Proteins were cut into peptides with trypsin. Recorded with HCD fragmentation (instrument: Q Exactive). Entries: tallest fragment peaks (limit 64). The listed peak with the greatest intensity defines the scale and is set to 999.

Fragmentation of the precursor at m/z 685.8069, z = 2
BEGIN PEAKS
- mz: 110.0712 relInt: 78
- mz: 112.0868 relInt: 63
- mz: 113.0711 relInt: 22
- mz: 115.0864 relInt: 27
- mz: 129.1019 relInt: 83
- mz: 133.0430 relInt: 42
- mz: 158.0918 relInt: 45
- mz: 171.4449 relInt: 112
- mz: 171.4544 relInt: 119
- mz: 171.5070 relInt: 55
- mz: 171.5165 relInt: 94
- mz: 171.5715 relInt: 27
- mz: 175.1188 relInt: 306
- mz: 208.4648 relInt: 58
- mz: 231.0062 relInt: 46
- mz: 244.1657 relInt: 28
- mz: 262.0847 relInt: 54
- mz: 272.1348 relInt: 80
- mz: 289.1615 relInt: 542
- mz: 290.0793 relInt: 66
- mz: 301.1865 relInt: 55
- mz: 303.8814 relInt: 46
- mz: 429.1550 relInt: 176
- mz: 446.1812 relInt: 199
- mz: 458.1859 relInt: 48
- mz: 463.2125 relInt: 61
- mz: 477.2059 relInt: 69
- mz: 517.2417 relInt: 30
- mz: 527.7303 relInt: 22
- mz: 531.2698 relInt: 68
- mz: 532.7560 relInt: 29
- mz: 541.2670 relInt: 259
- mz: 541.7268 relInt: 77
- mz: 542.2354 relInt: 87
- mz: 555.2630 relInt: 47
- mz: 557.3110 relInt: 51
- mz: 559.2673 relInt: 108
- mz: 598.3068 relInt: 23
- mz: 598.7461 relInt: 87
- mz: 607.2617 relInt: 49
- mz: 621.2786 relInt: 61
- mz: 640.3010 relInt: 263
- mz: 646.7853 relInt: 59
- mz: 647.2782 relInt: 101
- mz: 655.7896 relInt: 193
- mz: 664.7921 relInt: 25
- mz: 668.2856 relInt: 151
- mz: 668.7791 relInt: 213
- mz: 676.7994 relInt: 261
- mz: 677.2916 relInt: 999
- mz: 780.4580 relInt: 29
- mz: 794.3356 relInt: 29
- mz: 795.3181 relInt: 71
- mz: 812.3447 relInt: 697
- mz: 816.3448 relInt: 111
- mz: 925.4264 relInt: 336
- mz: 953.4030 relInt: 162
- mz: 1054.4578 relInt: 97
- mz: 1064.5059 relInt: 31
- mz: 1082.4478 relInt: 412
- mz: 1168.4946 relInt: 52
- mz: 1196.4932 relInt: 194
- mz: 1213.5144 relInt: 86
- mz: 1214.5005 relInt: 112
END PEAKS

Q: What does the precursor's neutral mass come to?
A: 1369.599 Da, which is the difference m/z − 1.00728 multiplied by 2.

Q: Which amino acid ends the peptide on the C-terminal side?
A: Arginine [R].

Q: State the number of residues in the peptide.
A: It contains 10 residues.

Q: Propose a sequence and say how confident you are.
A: C(cam)ERLPC(cam)HENR (0.99)

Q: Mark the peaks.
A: 110.0712 = imm. H, 112.0868 = imm. R-NH3, 133.0430 = a1, 158.0918 = y1-NH3, 175.1188 = y1, 262.0847 = a2, 272.1348 = y2-NH3, 289.1615 = y2, 290.0793 = b2, 429.1550 = b3-NH3, 446.1812 = b3, 463.2125 = y7^2, 477.2059 = b7^2, 531.2698 = a4, 532.7560 = y8-NH3^2, 541.2670 = y8^2, 541.7268 = b8^2, 542.2354 = b4-NH3, 555.2630 = y4, 559.2673 = b4, 598.7461 = b9^2, 676.7994 = precursor-H2O^2, 677.2916 = precursor-NH3^2, 794.3356 = y6-H2O, 795.3181 = y6-NH3, 812.3447 = y6, 816.3448 = b6, 925.4264 = y7, 953.4030 = b7, 1054.4578 = a8, 1064.5059 = y8-NH3, 1082.4478 = b8, 1168.4946 = a9, 1196.4932 = b9

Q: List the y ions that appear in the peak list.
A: y1, y2, y4, y6, y7 and y8.

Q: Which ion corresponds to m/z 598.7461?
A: Peak at m/z 598.7461, assigned b9^2: the first 9 residues (CERLPCHEN), charge 2+.

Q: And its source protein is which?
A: Isoform C of Fibulin-1 (FBLN1, P23142-4), residues 568 to 577.

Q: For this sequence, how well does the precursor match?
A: The deviation from the calculated m/z of 685.8062 is +1.0 ppm.